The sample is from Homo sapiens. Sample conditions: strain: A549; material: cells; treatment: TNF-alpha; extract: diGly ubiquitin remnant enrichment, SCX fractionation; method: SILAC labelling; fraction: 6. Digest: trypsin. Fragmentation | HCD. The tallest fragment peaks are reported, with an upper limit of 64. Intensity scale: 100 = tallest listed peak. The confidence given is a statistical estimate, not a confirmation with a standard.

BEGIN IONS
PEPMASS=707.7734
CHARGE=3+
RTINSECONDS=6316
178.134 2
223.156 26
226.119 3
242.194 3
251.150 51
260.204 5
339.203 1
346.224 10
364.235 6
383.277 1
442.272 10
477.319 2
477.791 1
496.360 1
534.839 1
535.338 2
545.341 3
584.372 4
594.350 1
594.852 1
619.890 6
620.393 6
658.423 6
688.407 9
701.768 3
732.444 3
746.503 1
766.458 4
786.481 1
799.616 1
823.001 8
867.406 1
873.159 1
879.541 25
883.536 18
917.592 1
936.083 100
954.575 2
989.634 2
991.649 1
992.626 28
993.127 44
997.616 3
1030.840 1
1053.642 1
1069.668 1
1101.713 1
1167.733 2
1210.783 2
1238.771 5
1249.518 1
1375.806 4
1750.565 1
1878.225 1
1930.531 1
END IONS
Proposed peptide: HLLLLRPPGAVAPQLLVASR
Confidence in the match: 0.99
Next best: none
Elemental formula: C98H169N29O23
Precursor error: +1.8 ppm
Protein: BLOC-2 complex member HPS6 (HPS6, Q86YV9)
Position in protein: 42-61
Organism: Homo sapiens
Neutral mass: 2120.298 Da
Stretches of unproven order: P7-A10, L16-R20
Assignments: y5 (545.34), y6 (658.42), y7 (786.48), y8 (883.54), y8(2+) (442.27), y9 (954.58), y9(2+) (477.79), y10 (1053.64), y14 (1375.81), y14(2+) (688.41), y15(2+) (766.46), y16(2+) (823.00), y17(2+) (879.54), y18(2+) (936.08), y19(2+) (992.63), b2 (251.15), b3 (364.24), b4 (477.32), b6 (746.50), b10(2+) (534.84), b11 (1167.73), b11(2+) (584.37), b12 (1238.77), b12(2+) (619.89), b14(2+) (732.44), b3-H2O (346.22), a2 (223.16), a12 (1210.78), prec-H2O(3+) (701.77), int. PQ (226.12), int. PQL (339.20), int. LLR (383.28), int. LLLR (496.36), b10(2+)+i (535.34), b12(2+)+i (620.39), y19(2+)+i (993.13)